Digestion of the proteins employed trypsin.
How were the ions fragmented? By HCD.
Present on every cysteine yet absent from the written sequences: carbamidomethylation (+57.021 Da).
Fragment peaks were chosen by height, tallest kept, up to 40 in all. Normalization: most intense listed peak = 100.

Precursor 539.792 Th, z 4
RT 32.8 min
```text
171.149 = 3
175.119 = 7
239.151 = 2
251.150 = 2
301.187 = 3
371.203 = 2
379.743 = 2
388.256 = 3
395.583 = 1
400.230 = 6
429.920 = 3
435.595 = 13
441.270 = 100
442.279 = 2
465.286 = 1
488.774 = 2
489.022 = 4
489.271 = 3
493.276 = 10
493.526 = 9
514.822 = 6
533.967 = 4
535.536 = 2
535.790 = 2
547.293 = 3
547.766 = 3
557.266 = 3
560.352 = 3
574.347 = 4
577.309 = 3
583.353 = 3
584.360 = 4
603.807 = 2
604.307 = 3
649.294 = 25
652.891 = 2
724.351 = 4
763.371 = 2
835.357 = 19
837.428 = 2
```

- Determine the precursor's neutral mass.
  By the relation M = (m/z − 1.00728) × 4, M is 2155.139 Da.

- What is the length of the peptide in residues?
  17 residues in total.

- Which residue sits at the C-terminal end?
  R (arginine).

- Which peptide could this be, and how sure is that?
  1. ADVRDYDHRVLLRFPQR | 0.99

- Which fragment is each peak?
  {"175.12": "y1", "400.23": "y3", "547.29": "y4", "465.29": "y7²⁺", "514.82": "y8²⁺", "395.58": "y9³⁺", "441.27": "y10³⁺", "533.97": "y12³⁺", "493.28": "y15⁴⁺", "557.27": "b5", "835.36": "b7", "584.36": "y9-NH3²⁺", "652.89": "y10-NH3²⁺", "535.54": "precursor-NH3⁴⁺", "371.20": "internal DVR", "493.53": "y15⁴⁺ M+1", "535.79": "precursor-NH3⁴⁺ M+1"}